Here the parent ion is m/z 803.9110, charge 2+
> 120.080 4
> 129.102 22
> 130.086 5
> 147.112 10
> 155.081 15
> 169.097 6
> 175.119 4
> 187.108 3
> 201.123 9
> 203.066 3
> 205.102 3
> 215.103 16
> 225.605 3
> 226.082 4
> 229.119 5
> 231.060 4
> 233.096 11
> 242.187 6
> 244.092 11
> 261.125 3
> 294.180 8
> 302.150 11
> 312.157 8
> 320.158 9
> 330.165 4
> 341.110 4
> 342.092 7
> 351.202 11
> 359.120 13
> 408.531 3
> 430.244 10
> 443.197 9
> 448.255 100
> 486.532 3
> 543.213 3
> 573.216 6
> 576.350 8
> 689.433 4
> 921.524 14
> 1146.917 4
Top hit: VDDQDITMIKPGFK, 99%
PTMs: none
Calculated mass: 1605.8072 Da
Mass error: +0.1 ppm
Explained intensity: 84%
Protein match: Efflux transporter, RND family, MFP subunit (BG04_3113, A0A0B6ASI0)
Protein's organism: Priestia megaterium
Fragment ions: 120.080 Imm-F; 129.102 y1-18; 130.086 y1-17; 147.112 y1; 155.081 PG internal; 187.108 a2; 201.123 DI-28 internal; 203.066 DD-28 internal; 205.102 TM-28 internal; 215.103 b2; 229.119 DI internal; 231.060 DD internal; 233.096 TM internal; 242.187 IK internal; 244.092 DQ internal; 294.180 y2; 302.150 PGF internal; 312.157 DIT-18 internal; 330.165 DIT internal; 351.202 y3; 359.120 DDQ internal; 430.244 y4-18; 448.255 y4; 573.216 b5; 576.350 y5; 689.433 y6; 921.524 y8

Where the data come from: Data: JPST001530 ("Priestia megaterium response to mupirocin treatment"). Taxonomy: Priestia megaterium NBRC 15308 = ATCC 14581. Sample details: strain: NBRC 15308 (ATCC 14581). The sample was digested using trypsin. The mass spectrometer was Q Exactive.